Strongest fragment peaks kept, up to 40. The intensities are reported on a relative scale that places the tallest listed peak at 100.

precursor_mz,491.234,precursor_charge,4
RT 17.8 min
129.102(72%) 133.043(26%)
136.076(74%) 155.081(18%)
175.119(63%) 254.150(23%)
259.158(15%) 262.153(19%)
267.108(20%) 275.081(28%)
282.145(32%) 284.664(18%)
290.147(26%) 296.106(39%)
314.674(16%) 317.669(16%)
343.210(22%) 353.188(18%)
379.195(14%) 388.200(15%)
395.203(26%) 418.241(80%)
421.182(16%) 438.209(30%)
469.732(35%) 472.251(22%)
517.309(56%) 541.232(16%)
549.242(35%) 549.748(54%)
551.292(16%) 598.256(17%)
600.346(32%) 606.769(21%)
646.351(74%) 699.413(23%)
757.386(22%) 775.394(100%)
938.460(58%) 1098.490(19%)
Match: [+43.0058]-KHELQANC[+57.0215]YEEVKDR [confident]
Modified residues: carbamylation on the N-terminus and carbamidomethylation on C8; Calculated monoisotopic mass: 1960.9061 Da; Taxon: Homo sapiens; Neutral mass: 1960.907 Da; Order taken from the database: K1-E3, Q5-A6
Fragment annotation:
y1	175.119
y2	290.147
y3	418.241
y4	517.309
y4++	259.158
y5	646.351
y6	775.394
y6++	388.200
y7	938.460
y7++	469.732
y8	1098.490
y8++	549.748
y9++	606.769
b3	438.209
b4	551.292
y5-H2O++	314.674
y6-H2O	757.386
y6-H2O++	379.195
y8-NH3++	541.232
y9-NH3++	598.256
b3-NH3	421.182
int(HE)	267.108
int(NC[+57.0215])	275.081
imm(C(cam))	133.043
imm(Y)	136.076

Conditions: The biological source of the sample is Homo sapiens. Experimental condition: clinical group: histologically normal; time: adult; material: natural killer cells; extract: basic reversed-phase peptide fractionation; method: basic reversed-phase fractionation, LTQ Orbitrap Elite; fraction: 02. Dissociation method: HCD.